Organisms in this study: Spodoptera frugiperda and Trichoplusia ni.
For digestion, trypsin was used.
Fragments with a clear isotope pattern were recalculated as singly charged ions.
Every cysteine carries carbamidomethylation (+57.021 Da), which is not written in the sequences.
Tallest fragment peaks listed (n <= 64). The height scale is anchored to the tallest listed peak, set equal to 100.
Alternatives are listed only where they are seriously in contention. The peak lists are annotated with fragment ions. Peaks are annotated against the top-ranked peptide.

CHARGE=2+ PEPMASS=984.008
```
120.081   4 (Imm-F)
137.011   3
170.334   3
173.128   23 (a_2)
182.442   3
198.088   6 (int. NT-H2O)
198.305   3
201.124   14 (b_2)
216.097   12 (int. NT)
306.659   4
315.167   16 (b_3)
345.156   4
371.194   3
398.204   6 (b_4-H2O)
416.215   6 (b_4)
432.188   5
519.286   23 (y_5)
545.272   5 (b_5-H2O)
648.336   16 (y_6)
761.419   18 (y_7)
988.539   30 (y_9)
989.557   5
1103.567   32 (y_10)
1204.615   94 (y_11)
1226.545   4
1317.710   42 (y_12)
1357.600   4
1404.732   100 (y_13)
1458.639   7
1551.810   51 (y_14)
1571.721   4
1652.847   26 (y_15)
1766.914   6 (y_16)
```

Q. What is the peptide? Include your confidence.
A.
  TVNTFSITDNLLEGSLSR [99%]